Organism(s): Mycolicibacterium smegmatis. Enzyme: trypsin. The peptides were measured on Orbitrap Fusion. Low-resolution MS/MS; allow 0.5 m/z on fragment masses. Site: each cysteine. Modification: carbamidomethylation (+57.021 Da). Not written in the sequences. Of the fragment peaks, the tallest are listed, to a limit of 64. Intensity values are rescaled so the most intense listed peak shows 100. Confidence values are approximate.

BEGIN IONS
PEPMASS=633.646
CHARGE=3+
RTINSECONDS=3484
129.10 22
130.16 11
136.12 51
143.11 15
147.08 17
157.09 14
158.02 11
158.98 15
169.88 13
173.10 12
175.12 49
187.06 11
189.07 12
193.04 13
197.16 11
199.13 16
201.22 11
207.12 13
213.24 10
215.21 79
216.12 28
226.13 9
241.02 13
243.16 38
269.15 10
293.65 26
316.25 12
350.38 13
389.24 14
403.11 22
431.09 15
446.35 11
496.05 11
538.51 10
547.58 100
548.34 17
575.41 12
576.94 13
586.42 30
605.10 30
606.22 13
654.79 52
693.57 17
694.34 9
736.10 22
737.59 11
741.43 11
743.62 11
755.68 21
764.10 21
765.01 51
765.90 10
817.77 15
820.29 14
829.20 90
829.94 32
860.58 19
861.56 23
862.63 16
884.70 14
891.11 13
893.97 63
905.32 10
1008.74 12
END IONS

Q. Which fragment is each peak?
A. imm(Y) = 136.12, y1 = 175.12, a2 = 215.21, b2 = 243.16, y10++ = 547.58, y5 = 586.42, y11++ = 605.10, y12++ = 654.79, y13++ = 736.10, y7-NH3 = 741.43, y15++ = 829.20

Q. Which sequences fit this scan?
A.
1. IEEGYVDSFTGDAALRR, 0.99

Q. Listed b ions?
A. b2.

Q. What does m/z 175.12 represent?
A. That peak, m/z 175.12, is y1: the last residue (R), charge 1+.